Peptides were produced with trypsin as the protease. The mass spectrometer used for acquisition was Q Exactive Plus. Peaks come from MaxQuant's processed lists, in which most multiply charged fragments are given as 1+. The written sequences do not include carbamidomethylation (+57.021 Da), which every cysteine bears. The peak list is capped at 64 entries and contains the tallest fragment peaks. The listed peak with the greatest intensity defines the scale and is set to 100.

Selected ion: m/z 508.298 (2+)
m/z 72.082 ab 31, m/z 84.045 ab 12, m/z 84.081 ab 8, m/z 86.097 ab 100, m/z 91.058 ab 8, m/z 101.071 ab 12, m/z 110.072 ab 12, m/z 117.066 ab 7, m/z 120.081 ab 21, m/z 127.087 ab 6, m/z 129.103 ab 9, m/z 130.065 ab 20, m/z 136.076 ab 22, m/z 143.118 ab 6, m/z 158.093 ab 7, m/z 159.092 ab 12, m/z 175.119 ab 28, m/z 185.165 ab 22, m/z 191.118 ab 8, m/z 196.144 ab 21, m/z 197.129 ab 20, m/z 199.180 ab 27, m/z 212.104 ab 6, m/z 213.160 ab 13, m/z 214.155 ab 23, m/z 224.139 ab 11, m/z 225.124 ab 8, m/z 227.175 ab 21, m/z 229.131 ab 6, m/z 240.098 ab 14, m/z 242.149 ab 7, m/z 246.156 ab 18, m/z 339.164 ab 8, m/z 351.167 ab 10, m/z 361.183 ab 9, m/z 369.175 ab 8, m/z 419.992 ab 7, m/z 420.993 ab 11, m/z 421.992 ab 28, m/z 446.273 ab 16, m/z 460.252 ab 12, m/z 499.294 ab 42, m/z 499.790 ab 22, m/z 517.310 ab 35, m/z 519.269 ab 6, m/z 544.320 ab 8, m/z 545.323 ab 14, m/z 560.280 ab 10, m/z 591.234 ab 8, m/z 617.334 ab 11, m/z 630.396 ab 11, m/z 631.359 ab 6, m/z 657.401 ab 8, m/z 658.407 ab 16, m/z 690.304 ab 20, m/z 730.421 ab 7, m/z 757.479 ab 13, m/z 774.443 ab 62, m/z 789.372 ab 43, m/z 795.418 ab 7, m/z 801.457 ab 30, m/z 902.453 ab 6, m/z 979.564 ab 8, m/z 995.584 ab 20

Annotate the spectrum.
72.08 → Imm-V
84.05 → Imm-Q-NH3
86.10 → Imm-L/I
101.07 → a1
158.09 → y1-NH3
175.12 → y1
214.16 → a2
224.14 → b2-H2O
225.12 → b2-NH3
229.13 → y2-NH3
242.15 → b2
246.16 → y2
369.18 → b4-NH3
446.27 → y4
499.29 → b5
499.79 → parent-NH3++
517.31 → y5
630.40 → y6
774.44 → y8

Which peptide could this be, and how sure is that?
QLGSLATVAR
Chance of being right: 99%
Runners-up: none found

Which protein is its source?
Allophanate hydrolase (kipA_1, A0A2U2XW58), residues 131 to 140; it is shared, with other genes numbering 10.